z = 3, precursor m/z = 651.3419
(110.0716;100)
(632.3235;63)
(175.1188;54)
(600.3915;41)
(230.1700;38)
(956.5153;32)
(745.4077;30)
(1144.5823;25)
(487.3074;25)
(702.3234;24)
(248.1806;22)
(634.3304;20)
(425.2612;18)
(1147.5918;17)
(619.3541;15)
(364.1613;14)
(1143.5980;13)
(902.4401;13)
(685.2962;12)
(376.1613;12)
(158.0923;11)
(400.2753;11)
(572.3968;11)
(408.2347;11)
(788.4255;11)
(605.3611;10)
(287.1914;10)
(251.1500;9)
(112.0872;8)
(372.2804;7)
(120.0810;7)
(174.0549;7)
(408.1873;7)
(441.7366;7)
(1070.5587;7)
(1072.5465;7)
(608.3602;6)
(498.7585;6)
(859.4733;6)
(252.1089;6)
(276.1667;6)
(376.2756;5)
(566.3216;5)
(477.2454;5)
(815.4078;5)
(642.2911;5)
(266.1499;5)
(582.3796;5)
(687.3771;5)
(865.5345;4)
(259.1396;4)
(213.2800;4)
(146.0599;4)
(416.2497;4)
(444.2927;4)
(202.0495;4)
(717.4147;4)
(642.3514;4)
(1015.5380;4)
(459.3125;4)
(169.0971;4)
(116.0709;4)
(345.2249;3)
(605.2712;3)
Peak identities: 175.1188 -> y1 +R | 345.2249 -> y3 +IG | 444.2927 -> y4 +V | 687.3771 -> y6 +NE | 788.4255 -> y7 +T | 956.5153 -> y9 +PA | 1070.5587 -> y10 +N | 416.2497 -> b1 +(+229.16)-W | 632.3235 -> b3 +TD | 745.4077 -> b4 +I | 441.7366 -> b5++ +H | 498.7585 -> b6++ +N | 158.0923 -> y1-NH3 | 717.4147 -> a4 | 169.0971 -> int. PA | 251.1500 -> int. IH | 252.1089 -> int. HN | 110.0716 -> Imm-H | 112.0872 -> Imm-R-NH3 | 230.1700 -> cleaved tag
Hits:
* (+229.16)-WTDIHNPATNEVIGR, 0.99
Backbone bonds with an ion: 10 of 14 | Protein: Methylmalonate-semialdehyde/malonate-semialdehyde dehydrogenase [acylating], mitochondrial (ALDH6A1, A0A3Q2KSA1) | Residues: 56-70 | Measured neutral mass: 1951.004 Da | Residues the ladder does not order: T2-D3, P7-A8, N10-E11, I13-G14

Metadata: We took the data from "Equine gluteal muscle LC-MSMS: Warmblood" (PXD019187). Sample: Equus caballus. Recorded for this sample: strain: Warmblood; material: gluteus medius muscle; mixed groups: myofibrillar myopathy and control horses in one TMT10 set; extract: RIPA buffer protein extract, tryptic peptides. Digestion was done with trypsin. Acquisition was done on Q Exactive HF.